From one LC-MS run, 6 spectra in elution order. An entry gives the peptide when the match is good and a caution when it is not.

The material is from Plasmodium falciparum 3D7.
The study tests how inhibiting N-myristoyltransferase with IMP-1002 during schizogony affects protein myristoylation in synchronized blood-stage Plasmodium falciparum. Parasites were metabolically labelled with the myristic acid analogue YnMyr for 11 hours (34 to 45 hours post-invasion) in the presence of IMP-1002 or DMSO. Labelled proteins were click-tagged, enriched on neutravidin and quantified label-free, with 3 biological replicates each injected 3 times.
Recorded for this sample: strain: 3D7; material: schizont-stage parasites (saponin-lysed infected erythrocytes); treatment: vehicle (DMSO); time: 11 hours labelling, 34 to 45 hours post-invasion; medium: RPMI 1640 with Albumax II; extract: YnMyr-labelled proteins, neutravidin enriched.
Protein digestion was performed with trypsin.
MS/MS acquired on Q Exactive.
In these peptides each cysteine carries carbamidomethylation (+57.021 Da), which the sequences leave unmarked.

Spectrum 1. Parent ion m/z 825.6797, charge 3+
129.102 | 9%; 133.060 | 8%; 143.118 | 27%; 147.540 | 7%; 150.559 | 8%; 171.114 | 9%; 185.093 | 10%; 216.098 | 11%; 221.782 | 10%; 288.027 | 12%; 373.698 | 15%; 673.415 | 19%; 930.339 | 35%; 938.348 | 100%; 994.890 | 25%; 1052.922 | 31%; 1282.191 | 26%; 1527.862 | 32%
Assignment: GLTTNINDDNDNLHECNCNNK (prob. 0.60)
Measured neutral mass: 2474.017 Da
Ion assignments:
129.102 | 9% = y1-H2O; 133.060 | 8% = ?; 143.118 | 27% = a2; 147.540 | 7% = ?; 150.559 | 8% = ?; 171.114 | 9% = b2; 185.093 | 10% = ?; 216.098 | 11% = internal-TN; 221.782 | 10% = ?; 288.027 | 12% = ?; 373.698 | 15% = ?; 673.415 | 19% = ?; 930.339 | 35% = ?; 938.348 | 100% = y7; 994.890 | 25% = y16^2; 1052.922 | 31% = ?; 1282.191 | 26% = ?; 1527.862 | 32% = ?

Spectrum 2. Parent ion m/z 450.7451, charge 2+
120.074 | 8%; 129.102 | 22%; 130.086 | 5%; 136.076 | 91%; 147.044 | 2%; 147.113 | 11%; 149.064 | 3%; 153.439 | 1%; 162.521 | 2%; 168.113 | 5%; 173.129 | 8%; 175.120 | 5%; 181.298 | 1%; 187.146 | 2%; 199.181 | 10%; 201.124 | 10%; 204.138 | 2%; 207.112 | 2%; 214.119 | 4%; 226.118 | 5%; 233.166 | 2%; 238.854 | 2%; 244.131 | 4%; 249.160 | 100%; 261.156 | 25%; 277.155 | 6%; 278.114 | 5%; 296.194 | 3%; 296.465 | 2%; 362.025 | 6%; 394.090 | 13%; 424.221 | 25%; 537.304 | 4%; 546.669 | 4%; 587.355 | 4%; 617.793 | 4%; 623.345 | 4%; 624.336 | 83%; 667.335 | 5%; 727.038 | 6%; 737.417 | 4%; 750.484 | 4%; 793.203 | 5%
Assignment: YISLYNK (prob. 0.99)
Measured neutral mass: 899.476 Da
Ion assignments:
120.074 | 8% = ?; 129.102 | 22% = y1-H2O; 130.086 | 5% = y1-NH3; 136.076 | 91% = immonium Y; 147.044 | 2% = ?; 147.113 | 11% = y1; 149.064 | 3% = ?; 153.439 | 1% = ?; 162.521 | 2% = ?; 168.113 | 5% = ?; 173.129 | 8% = internal-IS-CO; 175.120 | 5% = ?; 181.298 | 1% = ?; 187.146 | 2% = ?; 199.181 | 10% = ?; 201.124 | 10% = internal-IS; 204.138 | 2% = ?; 207.112 | 2% = ?; 214.119 | 4% = ?; 226.118 | 5% = ?; 233.166 | 2% = ?; 238.854 | 2% = ?; 244.131 | 4% = y2-NH3; 249.160 | 100% = a2; 261.156 | 25% = y2; 277.155 | 6% = b2; 278.114 | 5% = internal-YN; 296.194 | 3% = ?; 296.465 | 2% = ?; 362.025 | 6% = ?; 394.090 | 13% = ?; 424.221 | 25% = y3; 537.304 | 4% = y4; 546.669 | 4% = ?; 587.355 | 4% = ?; 617.793 | 4% = ?; 623.345 | 4% = ?; 624.336 | 83% = y5; 667.335 | 5% = ?; 727.038 | 6% = ?; 737.417 | 4% = y6; 750.484 | 4% = ?; 793.203 | 5% = ?

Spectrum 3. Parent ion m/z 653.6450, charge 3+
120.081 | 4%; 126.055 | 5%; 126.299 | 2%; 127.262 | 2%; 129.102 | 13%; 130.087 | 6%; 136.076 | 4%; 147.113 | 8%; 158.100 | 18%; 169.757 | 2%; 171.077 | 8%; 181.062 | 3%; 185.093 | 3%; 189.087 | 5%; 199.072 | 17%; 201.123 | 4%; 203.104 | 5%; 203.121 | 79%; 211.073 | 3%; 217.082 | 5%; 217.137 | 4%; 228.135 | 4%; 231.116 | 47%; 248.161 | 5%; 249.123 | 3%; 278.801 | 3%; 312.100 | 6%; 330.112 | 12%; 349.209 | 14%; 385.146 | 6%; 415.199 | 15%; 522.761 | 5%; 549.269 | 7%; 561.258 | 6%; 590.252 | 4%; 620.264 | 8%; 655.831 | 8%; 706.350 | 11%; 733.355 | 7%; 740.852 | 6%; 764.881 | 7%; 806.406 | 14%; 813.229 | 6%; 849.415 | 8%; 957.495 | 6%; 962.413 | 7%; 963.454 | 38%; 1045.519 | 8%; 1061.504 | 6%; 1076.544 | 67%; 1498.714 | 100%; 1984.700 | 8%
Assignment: ESMISTTFEQQKECLK (prob. 0.90)
Measured neutral mass: 1957.913 Da
Ion assignments:
120.081 | 4% = immonium F; 126.055 | 5% = ?; 126.299 | 2% = ?; 127.262 | 2% = ?; 129.102 | 13% = y1-H2O; 130.087 | 6% = y1-NH3; 136.076 | 4% = ?; 147.113 | 8% = y1; 158.100 | 18% = ?; 169.757 | 2% = ?; 171.077 | 8% = ?; 181.062 | 3% = ?; 185.093 | 3% = ?; 189.087 | 5% = a2; 199.072 | 17% = b2-H2O; 201.123 | 4% = ?; 203.104 | 5% = ?; 203.121 | 79% = ?; 211.073 | 3% = ?; 217.082 | 5% = b2; 217.137 | 4% = ?; 228.135 | 4% = ?; 231.116 | 47% = ?; 248.161 | 5% = ?; 249.123 | 3% = ?; 278.801 | 3% = ?; 312.100 | 6% = ?; 330.112 | 12% = b3-H2O; 349.209 | 14% = ?; 385.146 | 6% = ?; 415.199 | 15% = ?; 522.761 | 5% = y8-H2O^2; 549.269 | 7% = y4; 561.258 | 6% = ?; 590.252 | 4% = ?; 620.264 | 8% = ?; 655.831 | 8% = y10^2; 706.350 | 11% = y11^2; 733.355 | 7% = ?; 740.852 | 6% = y12-H2O^2; 764.881 | 7% = ?; 806.406 | 14% = y13^2; 813.229 | 6% = ?; 849.415 | 8% = ?; 957.495 | 6% = ?; 962.413 | 7% = ?; 963.454 | 38% = ?; 1045.519 | 8% = ?; 1061.504 | 6% = ?; 1076.544 | 67% = ?; 1498.714 | 100% = y12; 1984.700 | 8% = ?

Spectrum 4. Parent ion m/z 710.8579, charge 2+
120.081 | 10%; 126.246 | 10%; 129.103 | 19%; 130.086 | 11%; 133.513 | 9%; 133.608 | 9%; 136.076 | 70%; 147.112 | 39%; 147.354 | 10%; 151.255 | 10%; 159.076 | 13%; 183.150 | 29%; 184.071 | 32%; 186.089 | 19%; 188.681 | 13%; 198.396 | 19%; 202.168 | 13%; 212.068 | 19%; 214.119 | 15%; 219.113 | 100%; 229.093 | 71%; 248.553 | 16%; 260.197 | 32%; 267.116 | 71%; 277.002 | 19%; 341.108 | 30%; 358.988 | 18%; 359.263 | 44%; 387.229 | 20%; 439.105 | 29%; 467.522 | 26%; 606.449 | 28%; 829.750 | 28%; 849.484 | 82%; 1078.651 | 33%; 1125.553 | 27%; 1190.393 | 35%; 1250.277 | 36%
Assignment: NNEDVNYNVVLK (prob. 0.90)
Measured neutral mass: 1419.701 Da
Ion assignments:
120.081 | 10% = ?; 126.246 | 10% = ?; 129.103 | 19% = y1-H2O; 130.086 | 11% = y1-NH3; 133.513 | 9% = ?; 133.608 | 9% = ?; 136.076 | 70% = immonium Y; 147.112 | 39% = y1; 147.354 | 10% = ?; 151.255 | 10% = ?; 159.076 | 13% = ?; 183.150 | 29% = ?; 184.071 | 32% = ?; 186.089 | 19% = ?; 188.681 | 13% = ?; 198.396 | 19% = ?; 202.168 | 13% = ?; 212.068 | 19% = b2-NH3; 214.119 | 15% = ?; 219.113 | 100% = ?; 229.093 | 71% = b2; 248.553 | 16% = ?; 260.197 | 32% = y2; 267.116 | 71% = ?; 277.002 | 19% = ?; 341.108 | 30% = b3-NH3; 358.988 | 18% = ?; 359.263 | 44% = y3; 387.229 | 20% = ?; 439.105 | 29% = ?; 467.522 | 26% = ?; 606.449 | 28% = ?; 829.750 | 28% = ?; 849.484 | 82% = y7; 1078.651 | 33% = ?; 1125.553 | 27% = ?; 1190.393 | 35% = ?; 1250.277 | 36% = ?

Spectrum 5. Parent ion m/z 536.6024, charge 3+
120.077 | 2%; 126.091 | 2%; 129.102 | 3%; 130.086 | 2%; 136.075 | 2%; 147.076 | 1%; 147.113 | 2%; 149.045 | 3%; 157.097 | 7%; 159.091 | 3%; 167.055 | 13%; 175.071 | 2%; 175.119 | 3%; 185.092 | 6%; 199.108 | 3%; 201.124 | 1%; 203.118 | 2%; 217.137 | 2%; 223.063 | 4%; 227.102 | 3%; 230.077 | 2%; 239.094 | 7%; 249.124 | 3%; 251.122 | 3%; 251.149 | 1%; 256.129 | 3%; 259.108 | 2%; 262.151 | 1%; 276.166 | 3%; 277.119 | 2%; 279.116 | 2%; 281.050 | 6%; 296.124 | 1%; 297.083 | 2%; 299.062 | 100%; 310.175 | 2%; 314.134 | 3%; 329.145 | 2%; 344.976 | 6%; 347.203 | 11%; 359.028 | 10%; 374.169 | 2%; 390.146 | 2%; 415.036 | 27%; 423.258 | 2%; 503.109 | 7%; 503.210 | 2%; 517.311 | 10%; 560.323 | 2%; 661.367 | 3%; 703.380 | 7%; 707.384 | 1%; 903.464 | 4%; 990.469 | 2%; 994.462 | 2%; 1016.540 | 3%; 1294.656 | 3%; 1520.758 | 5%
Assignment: SPEFMLNQTHLYK (prob. 0.90)
Measured neutral mass: 1606.785 Da
Ion assignments:
120.077 | 2% = ?; 126.091 | 2% = ?; 129.102 | 3% = y1-H2O; 130.086 | 2% = y1-NH3; 136.075 | 2% = immonium Y; 147.076 | 1% = y2-NH3^2; 147.113 | 2% = y1; 149.045 | 3% = ?; 157.097 | 7% = a2; 159.091 | 3% = ?; 167.055 | 13% = ?; 175.071 | 2% = ?; 175.119 | 3% = ?; 185.092 | 6% = b2; 199.108 | 3% = ?; 201.124 | 1% = ?; 203.118 | 2% = ?; 217.137 | 2% = ?; 223.063 | 4% = ?; 227.102 | 3% = ?; 230.077 | 2% = ?; 239.094 | 7% = ?; 249.124 | 3% = ?; 251.122 | 3% = ?; 251.149 | 1% = ?; 256.129 | 3% = ?; 259.108 | 2% = ?; 262.151 | 1% = ?; 276.166 | 3% = ?; 277.119 | 2% = ?; 279.116 | 2% = ?; 281.050 | 6% = ?; 296.124 | 1% = b3-H2O; 297.083 | 2% = ?; 299.062 | 100% = ?; 310.175 | 2% = y2; 314.134 | 3% = b3; 329.145 | 2% = ?; 344.976 | 6% = ?; 347.203 | 11% = ?; 359.028 | 10% = ?; 374.169 | 2% = ?; 390.146 | 2% = ?; 415.036 | 27% = ?; 423.258 | 2% = y3; 503.109 | 7% = ?; 503.210 | 2% = ?; 517.311 | 10% = ?; 560.323 | 2% = y4; 661.367 | 3% = y5; 703.380 | 7% = ?; 707.384 | 1% = ?; 903.464 | 4% = y7; 990.469 | 2% = ?; 994.462 | 2% = ?; 1016.540 | 3% = y8; 1294.656 | 3% = y10; 1520.758 | 5% = y12

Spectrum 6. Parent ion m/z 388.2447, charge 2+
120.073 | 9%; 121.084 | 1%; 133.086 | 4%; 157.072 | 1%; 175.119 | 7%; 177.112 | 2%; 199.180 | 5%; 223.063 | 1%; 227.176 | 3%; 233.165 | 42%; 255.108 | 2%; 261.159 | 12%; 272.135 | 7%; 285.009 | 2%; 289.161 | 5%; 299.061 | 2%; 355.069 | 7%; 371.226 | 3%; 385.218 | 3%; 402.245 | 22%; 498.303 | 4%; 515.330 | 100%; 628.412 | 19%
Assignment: IFILGGR (prob. 0.90)
Measured neutral mass: 774.475 Da
Ion assignments:
120.073 | 9% = ?; 121.084 | 1% = ?; 133.086 | 4% = ?; 157.072 | 1% = ?; 175.119 | 7% = y1; 177.112 | 2% = ?; 199.180 | 5% = internal-IL-CO; 223.063 | 1% = ?; 227.176 | 3% = internal-IL; 233.165 | 42% = a2; 255.108 | 2% = ?; 261.159 | 12% = b2; 272.135 | 7% = y3-NH3; 285.009 | 2% = ?; 289.161 | 5% = y3; 299.061 | 2% = ?; 355.069 | 7% = ?; 371.226 | 3% = ?; 385.218 | 3% = y4-NH3; 402.245 | 22% = y4; 498.303 | 4% = y5-NH3; 515.330 | 100% = y5; 628.412 | 19% = ?